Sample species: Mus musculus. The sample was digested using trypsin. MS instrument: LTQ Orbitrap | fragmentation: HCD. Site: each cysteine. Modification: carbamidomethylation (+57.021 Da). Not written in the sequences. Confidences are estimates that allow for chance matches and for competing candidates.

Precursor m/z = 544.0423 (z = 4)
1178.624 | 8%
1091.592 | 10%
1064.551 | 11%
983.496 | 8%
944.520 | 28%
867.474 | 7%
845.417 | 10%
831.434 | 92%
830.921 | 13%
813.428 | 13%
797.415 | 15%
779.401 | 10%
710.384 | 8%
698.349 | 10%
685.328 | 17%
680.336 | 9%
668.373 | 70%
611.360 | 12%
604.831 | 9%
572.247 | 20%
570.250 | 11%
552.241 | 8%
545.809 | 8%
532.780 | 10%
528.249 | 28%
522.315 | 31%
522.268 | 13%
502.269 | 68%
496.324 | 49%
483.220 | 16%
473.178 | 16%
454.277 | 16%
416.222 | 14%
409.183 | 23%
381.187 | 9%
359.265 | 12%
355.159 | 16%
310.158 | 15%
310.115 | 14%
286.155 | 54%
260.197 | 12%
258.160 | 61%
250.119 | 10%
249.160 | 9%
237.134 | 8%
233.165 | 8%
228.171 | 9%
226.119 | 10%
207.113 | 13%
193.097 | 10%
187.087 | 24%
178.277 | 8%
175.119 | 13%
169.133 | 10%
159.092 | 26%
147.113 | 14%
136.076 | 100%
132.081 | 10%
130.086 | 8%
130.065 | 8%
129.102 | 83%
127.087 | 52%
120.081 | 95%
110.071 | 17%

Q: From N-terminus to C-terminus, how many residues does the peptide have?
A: The peptide has 19 residues.

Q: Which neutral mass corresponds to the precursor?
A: From (m/z − 1.00728) × 4 we get 2172.140 Da.

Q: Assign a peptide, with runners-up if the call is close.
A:
1) VWVKPGAEQSFLYGN[Deamidated]HVLK	secure, 98%

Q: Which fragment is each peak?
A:
  110.071 imm. H
  120.081 imm. F
  129.102 y1-H2O
  130.086 y1-NH3
  136.076 imm. Y
  147.113 y1
  159.092 imm. W
  226.119 int. PGA
  228.171 int. VK
  237.134 int. HV
  258.160 a2
  260.197 y2
  286.155 b2
  310.115 int. GN[Deamidated]H
  355.159 int. PGAE
  359.265 y3
  409.183 int. GN[Deamidated]HV
  416.222 y7^2+
  473.178 int. YGN[Deamidated]H
  483.220 int. PGAEQ
  496.324 y4
  532.780 b10-H2O^2+
  570.250 int. PGAEQS
  668.373 y6
  830.921 y15^2+
  831.434 y7
  867.474 b8
  944.520 y8
  1064.551 b10-H2O
  1091.592 y9
  1178.624 y10

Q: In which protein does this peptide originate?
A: 60S ribosome subunit biogenesis protein NIP7 homolog (Nip7, Q9CXK8), residues 97 to 115.

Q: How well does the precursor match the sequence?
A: The computed m/z is 544.0415; the error is therefore +1.5 ppm.

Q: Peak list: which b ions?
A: b2 and b8.

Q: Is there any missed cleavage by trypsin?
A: Zero.